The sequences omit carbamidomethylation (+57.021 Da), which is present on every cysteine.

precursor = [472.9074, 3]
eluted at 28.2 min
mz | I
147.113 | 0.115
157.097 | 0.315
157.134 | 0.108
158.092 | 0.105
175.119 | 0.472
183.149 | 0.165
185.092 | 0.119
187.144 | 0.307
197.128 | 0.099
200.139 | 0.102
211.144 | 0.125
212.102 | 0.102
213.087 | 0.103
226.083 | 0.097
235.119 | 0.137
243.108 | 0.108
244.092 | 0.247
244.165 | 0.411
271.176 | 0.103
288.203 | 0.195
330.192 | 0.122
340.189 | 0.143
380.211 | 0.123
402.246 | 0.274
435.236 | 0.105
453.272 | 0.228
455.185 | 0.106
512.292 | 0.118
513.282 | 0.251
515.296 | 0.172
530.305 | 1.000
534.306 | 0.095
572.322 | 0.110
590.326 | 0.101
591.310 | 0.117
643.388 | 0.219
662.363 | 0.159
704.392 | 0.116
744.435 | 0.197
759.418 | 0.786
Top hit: DQQTAETIQNIR - 99%
Modified residues: none
Error: -0.1 ppm
Explained intensity: 43%
Protein: 60S ribosomal protein L13 (MMYC01_210216, A0A175VQB2)
Location: 140-151
Ions assigned:
158.092,y1-17
175.119,y1
226.083,b2-18
243.108,internal QN
244.092,b2
271.176,y2-17
288.203,y2
402.246,y3
455.185,b4-18
512.292,y4-18
513.282,y4-17
530.305,y4
643.388,y5
744.435,y6

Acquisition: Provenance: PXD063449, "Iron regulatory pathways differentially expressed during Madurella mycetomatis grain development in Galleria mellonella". This one is from Madurella mycetomatis. Sample details: strain: MM55; material: mycelia; treatment: iron limitation; time: 7 days; medium: iron-deplete yeast nitrogen base with glucose and glutamine, pH 6.5; extract: SDS lysate, FASP tryptic digest. The digesting enzyme was trypsin. Note that the data were acquired on Q Exactive with HCD fragmentation.